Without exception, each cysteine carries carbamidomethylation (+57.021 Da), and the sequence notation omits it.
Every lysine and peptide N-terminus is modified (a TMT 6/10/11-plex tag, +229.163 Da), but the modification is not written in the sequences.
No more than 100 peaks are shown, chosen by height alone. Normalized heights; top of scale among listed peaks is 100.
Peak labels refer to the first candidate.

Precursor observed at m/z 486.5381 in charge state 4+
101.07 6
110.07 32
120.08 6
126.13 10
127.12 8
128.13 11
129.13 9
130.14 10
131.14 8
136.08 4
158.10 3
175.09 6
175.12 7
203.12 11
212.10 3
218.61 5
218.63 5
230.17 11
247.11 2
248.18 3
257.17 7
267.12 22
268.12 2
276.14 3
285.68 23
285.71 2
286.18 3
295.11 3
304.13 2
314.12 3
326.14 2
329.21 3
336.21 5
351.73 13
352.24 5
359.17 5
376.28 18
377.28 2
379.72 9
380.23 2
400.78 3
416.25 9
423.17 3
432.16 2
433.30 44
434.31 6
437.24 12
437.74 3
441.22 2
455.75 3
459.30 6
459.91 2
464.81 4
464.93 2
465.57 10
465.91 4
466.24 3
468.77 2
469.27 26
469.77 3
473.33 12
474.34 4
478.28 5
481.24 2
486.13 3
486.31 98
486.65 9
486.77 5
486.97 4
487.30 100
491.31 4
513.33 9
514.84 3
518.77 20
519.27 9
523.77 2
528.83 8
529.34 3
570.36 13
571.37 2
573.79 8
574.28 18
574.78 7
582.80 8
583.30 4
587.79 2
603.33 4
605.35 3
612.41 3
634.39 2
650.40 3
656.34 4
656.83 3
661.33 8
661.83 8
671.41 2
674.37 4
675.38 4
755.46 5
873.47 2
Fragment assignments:
101.07 immonium Q
126.13 tag reporter
127.12 tag reporter
128.13 tag reporter
129.13 tag reporter
130.14 tag reporter
131.14 tag reporter
230.17 cleaved tag
376.28 y1+
377.28 y1+ isotope
400.78 b3++
464.81 b4++
491.31 y2+
528.83 b5++
605.35 y3+
634.39 b7++
Putative peptide: KVNQQPNANDK 0.90
Chemical formula: C75[13C]12H146N21[15N]3O25
Precursor error: +1.5 ppm
Source protein: Ubiquitin carboxyl-terminal hydrolase (Usp14, Q5U2N2)
Protein positions: 381-391
Species: Rattus norvegicus
Measured neutral mass: 1942.123 Da
Residues whose order the peaks leave open: K1-N3, P6-N7

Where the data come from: Organism of origin: Rattus norvegicus. Experimental condition: material: adenohypophysis; multiplexed conditions: negative control and GnRH (gonadorelin) treated. Proteolytic enzyme: trypsin. Mass spectrometer: Q Exactive HF. Fragmentation method: HCD.